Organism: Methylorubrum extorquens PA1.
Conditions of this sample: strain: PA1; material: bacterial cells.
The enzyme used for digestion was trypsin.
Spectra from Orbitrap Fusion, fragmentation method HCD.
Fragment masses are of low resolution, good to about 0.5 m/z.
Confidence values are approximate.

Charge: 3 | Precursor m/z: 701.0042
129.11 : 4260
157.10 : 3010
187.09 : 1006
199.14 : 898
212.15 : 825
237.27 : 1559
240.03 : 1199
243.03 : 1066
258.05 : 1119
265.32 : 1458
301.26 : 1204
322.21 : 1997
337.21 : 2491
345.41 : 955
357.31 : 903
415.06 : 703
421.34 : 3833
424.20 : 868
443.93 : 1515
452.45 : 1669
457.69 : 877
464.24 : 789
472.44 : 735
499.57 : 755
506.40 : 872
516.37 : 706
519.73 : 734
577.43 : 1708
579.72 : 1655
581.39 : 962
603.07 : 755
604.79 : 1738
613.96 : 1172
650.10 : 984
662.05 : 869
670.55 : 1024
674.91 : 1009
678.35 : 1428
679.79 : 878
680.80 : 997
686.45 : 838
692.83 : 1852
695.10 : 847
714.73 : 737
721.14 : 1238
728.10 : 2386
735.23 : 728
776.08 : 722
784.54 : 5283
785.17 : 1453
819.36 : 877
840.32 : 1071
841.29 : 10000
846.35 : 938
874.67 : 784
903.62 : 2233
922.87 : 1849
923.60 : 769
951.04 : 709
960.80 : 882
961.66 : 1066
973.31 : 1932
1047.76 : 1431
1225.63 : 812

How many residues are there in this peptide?
18 residues in total.

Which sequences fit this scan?
GVTYLLNDQEKDGSWYGR
Probability: 0.99

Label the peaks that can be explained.
a2 = 129.11, b2 = 157.10, b3-18 = 240.03, b3 = 258.05, b4 = 421.34, b5-18 = 516.37, y4 = 581.39, b12-18(2+) = 679.79, p-18(3+) = 695.10, y12(2+) = 728.10, y13(2+) = 784.54, y7 = 840.32, y14(2+) = 841.29, y15(2+) = 922.87, y16(2+) = 973.31, y10 = 1225.63

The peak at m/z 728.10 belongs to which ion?
Identity of m/z 728.10: y12(2+) - the last 12 residues (NDQEKDGSWYGR), charge 2+.

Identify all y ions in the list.
y4, y7, y10, y12, y13, y14, y15 and y16.

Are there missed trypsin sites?
Total missed: 1 (after K11).

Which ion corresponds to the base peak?
The peak at m/z 841.29 belongs to y14(2+), i.e. the last 14 residues (LLNDQEKDGSWYGR), charge 2+.